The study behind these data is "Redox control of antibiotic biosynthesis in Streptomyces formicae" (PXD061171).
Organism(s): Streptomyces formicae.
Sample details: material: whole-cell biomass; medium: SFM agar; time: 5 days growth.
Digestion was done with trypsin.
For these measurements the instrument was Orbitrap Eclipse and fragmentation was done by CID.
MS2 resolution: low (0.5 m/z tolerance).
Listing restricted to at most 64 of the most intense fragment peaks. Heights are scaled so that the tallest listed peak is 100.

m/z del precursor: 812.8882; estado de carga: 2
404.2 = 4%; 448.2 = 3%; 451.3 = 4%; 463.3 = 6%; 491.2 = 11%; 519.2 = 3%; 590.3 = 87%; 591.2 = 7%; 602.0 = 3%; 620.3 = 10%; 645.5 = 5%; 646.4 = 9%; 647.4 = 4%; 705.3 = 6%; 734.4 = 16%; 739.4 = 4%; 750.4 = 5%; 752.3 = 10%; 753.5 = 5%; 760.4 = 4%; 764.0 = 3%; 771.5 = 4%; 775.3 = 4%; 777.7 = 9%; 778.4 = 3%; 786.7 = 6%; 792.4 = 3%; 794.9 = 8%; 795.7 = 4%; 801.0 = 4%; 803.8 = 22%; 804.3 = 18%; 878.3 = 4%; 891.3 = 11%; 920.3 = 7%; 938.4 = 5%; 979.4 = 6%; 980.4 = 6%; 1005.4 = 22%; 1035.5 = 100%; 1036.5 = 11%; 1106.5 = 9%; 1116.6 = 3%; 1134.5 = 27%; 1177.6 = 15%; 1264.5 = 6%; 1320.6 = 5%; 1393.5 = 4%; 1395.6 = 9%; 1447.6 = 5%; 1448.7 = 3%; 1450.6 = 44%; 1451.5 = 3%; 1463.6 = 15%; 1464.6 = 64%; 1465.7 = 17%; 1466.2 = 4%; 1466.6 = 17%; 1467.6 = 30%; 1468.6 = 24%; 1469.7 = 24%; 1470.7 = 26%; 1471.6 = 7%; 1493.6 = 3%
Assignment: (tmtpro)-WENWDAASADR
Reliability: 0.99
Modified residues: a TMTpro tag on the N-terminus; Elemental formula: C65[13C]7H102N18[15N]2O23; Monoisotopic mass: 1623.7602 Da; Precursor error: +1.0 ppm; Cleavages seen: 9 of 10; Measured neutral mass: 1623.762 Da; Order taken from the database: A9-D10
Marked peaks: y4 448.2, a1 463.3, b1 491.2, y5 519.2, y6 590.3, y6 M+1 591.2, b2 620.3, y7 705.3, b3 734.4, parent-18^2 803.8, y8 891.3, b4 920.3, y9 1005.4, b5 1035.5, b5 M+1 1036.5, b6 1106.5, y10-18 1116.6, y10 1134.5, b7 1177.6, b8 1264.5, b10 1450.6, b10 M+1 1451.5